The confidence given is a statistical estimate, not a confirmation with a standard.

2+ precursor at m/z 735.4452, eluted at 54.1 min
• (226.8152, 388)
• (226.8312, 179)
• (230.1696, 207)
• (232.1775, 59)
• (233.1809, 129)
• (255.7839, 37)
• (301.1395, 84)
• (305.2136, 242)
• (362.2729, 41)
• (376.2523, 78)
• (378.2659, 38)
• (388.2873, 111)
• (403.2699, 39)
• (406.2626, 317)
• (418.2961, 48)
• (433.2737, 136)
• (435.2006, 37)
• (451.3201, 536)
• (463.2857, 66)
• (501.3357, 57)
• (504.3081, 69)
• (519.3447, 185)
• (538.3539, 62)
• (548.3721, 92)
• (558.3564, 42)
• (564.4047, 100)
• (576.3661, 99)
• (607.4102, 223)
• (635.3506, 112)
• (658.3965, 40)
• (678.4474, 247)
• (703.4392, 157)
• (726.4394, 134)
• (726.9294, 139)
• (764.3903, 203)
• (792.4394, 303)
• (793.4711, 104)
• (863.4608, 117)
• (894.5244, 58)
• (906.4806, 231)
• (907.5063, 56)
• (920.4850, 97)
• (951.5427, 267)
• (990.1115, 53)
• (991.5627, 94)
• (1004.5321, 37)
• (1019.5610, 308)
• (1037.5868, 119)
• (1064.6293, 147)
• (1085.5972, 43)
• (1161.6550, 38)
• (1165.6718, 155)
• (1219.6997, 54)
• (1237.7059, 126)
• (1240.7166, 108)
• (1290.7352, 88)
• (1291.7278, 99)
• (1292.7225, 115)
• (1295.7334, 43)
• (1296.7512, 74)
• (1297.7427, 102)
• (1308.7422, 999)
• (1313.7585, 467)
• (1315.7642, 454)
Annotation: y(1)+ +K[+304.2071] = 451.3201, y(2)+ +L = 564.4047, y(3)+ +N = 678.4474, y(4)+ +D = 793.4711, y(5)+ +T = 894.5244, y(6)+ +G = 951.5427, y(7)+ +I = 1064.6293, b(1)+ +[+304.2071]-T = 406.2626, b(2)+ +I = 519.3447, b(3)+ +G = 576.3661, b(5)+ +TD = 792.4394, b(6)+ +N = 906.4806, b(7)+ +L = 1019.5610, b(2)-H2O+ = 501.3357, b(3)-H2O+ = 558.3564, a(1)+ = 378.2659, a(3)+ = 548.3721, precursor-H2O++ = 726.4394, precursor-NH3++ = 726.9294, cleaved tag = 305.2136
Peptide: [+304.2071]-TIGTDNLK[+304.2071] (0.99)
Mods: a TMTpro tag on the N-terminus and a TMTpro tag on K8; Molecular formula: C52[13C]14H114N12[15N]4O20; Calculated mass: 1468.8746 Da; Error: +0.8 ppm; Share of listed intensity explained: 38%; Bonds covered: 7 of 7; Source protein: Sulfatase N-terminal domain-containing protein (Bd0476, Q6MQJ0); Organism: Bdellovibrio bacteriovorus; Neutral mass: 1468.876 Da; Residues the ladder does not order: none
Probable co-eluting peptide: [+304.2071]-QAMEVGVK[+304.2071], 2+, precursor 735.44. Ions: b(2)+ = 504.3081, y(3)+ = 607.4102, b(3)+ = 635.3506, b(4)+ = 764.3903, b(5)+ = 863.4608, b(6)+ = 920.4850

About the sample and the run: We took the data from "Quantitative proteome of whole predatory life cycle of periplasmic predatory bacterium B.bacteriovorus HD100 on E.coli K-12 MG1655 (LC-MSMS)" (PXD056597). The sample comes from Bdellovibrio bacteriovorus HD100. Recorded for this sample: strain: HD100 and K-12 MG1655; material: cell pellet; genotype: wild type; medium: Ca/HEPES buffer. Digestion of the proteins employed trypsin. MS instrument: Orbitrap Fusion Lumos.